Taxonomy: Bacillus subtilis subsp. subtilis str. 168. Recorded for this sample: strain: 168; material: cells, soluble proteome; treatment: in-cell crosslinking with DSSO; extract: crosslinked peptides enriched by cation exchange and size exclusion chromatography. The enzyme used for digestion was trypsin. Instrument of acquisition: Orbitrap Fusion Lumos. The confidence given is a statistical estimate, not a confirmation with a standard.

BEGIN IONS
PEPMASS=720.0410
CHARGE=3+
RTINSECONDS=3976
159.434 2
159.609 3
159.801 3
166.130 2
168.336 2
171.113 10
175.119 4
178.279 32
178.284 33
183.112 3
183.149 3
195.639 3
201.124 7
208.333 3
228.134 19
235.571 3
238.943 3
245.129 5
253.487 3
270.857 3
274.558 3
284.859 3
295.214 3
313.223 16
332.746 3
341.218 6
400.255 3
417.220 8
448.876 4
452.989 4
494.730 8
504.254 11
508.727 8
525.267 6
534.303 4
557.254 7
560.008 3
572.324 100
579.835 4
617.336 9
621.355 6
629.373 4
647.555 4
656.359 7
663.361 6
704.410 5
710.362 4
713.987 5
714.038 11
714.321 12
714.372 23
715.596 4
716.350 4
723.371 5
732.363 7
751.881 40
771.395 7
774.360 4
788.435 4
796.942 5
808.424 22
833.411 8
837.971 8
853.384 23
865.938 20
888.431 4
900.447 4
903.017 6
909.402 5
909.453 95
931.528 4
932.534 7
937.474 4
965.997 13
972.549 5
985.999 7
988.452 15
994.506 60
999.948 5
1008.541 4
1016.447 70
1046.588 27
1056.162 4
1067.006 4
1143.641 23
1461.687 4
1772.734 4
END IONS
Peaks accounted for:
mz,ion
175.119,y1
417.220,y4
504.254,y5
617.336,y6
732.363,y7
833.411,y8
723.371,y13 2+
751.881,y14 2+
808.424,y15 2+
865.938,y16 2+
909.453,y17 2+
965.997,y18 2+
994.506,y19 2+
171.113,b2
228.134,b3
341.218,b4
656.359,b7
663.361,b13 2+
771.395,b15 2+
900.447,y17-H2O 2+
985.999,y19-NH3 2+
525.267,b6-H2O
313.223,a4
714.038,prec-H2O 3+
714.372,prec-NH3 3+
183.112,int(LS-H2O)
201.124,int(LS)
Ranking:
1) GLGLSDIGLERDVTDLSGGQR	near certain, 99%
Theoretical neutral mass: 2157.1026 Da
Error: -0.6 ppm
Intensity explained: 44%
From protein: Uncharacterized ABC transporter ATP-binding protein YfmM (yfmM, O34512)
Location: 148-168
Protein's organism: Bacillus subtilis
Observed mass: 2157.101 Da
Residues the ladder does not order: G1-L2, L9-V13, G18-Q20